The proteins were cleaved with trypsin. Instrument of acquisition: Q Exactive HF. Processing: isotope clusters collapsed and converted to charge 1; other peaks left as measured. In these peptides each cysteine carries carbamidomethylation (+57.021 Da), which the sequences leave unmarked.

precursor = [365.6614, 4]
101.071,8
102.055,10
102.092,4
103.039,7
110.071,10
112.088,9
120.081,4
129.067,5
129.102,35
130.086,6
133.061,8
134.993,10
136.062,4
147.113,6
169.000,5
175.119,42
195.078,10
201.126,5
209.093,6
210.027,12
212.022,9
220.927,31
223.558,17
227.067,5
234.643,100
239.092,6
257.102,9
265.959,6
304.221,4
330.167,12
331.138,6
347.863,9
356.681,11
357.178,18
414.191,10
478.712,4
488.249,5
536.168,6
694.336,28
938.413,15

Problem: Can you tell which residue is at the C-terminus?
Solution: That is arginine (R).

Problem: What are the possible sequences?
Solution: IDQM(+15.99)EDEDHRR, secure, 99%

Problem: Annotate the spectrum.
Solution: immonium Q 101.071 | immonium E 102.055 | immonium H 110.071 | immonium R-NH3 112.088 | y1+ 175.119 | a2+ 201.126 | y3++ 234.643 | y5++ 356.681 | b3+ 357.178 | y6++ 414.191 | y7++ 478.712 | y5-H2O+ 694.336 | y7-H2O+ 938.413

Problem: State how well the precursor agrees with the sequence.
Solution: Calc. m/z 365.6612, error +0.5 ppm.

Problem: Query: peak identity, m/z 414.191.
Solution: That peak, m/z 414.191, is y6++: the last 6 residues (DEDHRR), charge 2+.

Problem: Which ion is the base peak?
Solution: m/z 234.643 is identified as y3++, representing the last 3 residues (HRR), charge 2+.

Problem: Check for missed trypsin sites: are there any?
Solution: It contains 1, located after R10.